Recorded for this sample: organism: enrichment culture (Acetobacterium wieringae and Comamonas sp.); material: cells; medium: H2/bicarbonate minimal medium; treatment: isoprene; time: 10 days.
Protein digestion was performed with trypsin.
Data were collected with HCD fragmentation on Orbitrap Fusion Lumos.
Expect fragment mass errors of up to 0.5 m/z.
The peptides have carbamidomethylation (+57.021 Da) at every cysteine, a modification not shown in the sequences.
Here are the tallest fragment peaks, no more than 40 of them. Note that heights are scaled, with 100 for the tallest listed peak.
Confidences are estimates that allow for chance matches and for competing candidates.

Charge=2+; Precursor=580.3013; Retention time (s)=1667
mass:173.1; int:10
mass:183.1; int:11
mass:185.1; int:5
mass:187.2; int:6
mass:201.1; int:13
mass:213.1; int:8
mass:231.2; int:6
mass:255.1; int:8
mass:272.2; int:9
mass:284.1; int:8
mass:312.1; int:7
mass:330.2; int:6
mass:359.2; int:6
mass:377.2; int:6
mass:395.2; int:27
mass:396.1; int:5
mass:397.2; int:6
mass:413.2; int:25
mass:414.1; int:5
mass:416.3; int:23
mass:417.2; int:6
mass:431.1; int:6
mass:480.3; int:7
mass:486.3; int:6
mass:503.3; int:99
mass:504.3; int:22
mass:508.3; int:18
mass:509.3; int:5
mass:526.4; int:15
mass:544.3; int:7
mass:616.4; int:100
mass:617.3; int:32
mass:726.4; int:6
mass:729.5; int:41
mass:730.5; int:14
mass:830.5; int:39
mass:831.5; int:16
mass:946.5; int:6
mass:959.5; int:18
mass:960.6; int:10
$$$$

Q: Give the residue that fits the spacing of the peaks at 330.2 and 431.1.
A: The interval measures 100.9 and matches threonine (T), residue mass 101.0.

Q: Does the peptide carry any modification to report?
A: Modifications to report: none.

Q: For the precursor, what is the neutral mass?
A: 1158.588 Da, found by subtracting 1.00728 from the m/z and multiplying the difference by 2.

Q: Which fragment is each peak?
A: y2 +PR at 272.2, y3 +S at 359.2, y4 +G at 416.3, y5 +S at 503.3, y6 +I at 616.4, y7 +L at 729.5, y8 +T at 830.5, y9 +E at 959.5, y9²⁺ at 480.3, b2 +EA at 201.1, b3 +E at 330.2, b4 +T at 431.1, b5 +L at 544.3, y2-NH3 at 255.1, y5-NH3 at 486.3, b2-H2O at 183.1, b3-H2O at 312.1, b4-H2O at 413.2, b5-H2O at 526.4, b7-H2O at 726.4, a2 at 173.1, b4-H2O isotope at 414.1, y4 isotope at 417.2, y5 isotope at 504.3, y6 isotope at 617.3, y7 isotope at 730.5, y8 isotope at 831.5, y9 isotope at 960.6

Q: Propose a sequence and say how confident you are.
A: EAETLISGSPR, confident, 99%

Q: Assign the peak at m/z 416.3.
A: The ion observed at m/z 416.3 is y4. It represents the last 4 residues (GSPR), charge 1+.

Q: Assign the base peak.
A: m/z 616.4: y6, the last 6 residues (ISGSPR), charge 1+.

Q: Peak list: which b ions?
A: b2, b3, b4 and b5.